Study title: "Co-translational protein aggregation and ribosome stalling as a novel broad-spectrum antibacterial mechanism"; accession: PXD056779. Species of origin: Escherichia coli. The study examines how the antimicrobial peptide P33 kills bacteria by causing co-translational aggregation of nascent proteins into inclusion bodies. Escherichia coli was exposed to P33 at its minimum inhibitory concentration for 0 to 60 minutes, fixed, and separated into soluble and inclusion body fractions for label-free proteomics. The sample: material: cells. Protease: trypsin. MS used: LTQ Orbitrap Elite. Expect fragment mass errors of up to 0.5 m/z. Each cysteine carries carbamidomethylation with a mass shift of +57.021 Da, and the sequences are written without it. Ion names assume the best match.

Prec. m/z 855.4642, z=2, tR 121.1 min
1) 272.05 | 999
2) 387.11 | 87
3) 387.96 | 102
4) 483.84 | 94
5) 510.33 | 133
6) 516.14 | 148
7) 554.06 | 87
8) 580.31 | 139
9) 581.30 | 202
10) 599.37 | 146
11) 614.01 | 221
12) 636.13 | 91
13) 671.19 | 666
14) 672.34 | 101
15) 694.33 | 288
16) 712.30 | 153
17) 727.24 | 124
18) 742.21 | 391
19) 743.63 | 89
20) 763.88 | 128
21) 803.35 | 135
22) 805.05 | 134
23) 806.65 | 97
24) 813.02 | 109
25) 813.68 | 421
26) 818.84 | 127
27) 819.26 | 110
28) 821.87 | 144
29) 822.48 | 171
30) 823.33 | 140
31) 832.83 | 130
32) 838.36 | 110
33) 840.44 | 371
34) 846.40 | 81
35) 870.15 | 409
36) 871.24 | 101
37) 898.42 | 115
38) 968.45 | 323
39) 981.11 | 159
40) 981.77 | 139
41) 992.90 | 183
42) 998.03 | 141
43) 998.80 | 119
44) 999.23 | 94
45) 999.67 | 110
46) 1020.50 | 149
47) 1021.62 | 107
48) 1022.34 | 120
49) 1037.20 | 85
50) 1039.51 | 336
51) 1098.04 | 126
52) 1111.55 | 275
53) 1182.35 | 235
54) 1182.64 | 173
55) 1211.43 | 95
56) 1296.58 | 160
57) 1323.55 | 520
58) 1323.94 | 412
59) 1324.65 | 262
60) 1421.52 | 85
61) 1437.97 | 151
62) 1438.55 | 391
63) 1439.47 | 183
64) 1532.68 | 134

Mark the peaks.
y2 +PR	272.05
y3 +D	387.11
y5 +NI	614.01
y6 +G	671.19
y7 +A	742.21
y8 +A	813.68
y9 +G	870.15
y11 +LQ	1111.55
y12 +A	1182.35
b6	599.37
b7 +L	712.30
b8 +Q	840.44
b10 +GA	968.45
b11 +A	1039.51
b14 +GNI	1323.55
b15 +D	1438.55
b5-H2O	510.33
b6-H2O	581.30
b7-H2O	694.33
b8-H2O	822.48
b11-NH3	1022.34
b15-NH3	1421.52
prec-H2O 2+	846.40
y6 13C	672.34
y9 13C	871.24
b15 13C	1439.47

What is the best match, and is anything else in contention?
LATELALQGAAGNIDPR [99%]

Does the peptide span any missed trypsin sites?
Count: 0.

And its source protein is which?
HTH-type transcriptional regulator GalS (galS, P25748), residues 298 to 314.

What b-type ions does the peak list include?
b6, b7, b8, b10, b11, b14 and b15.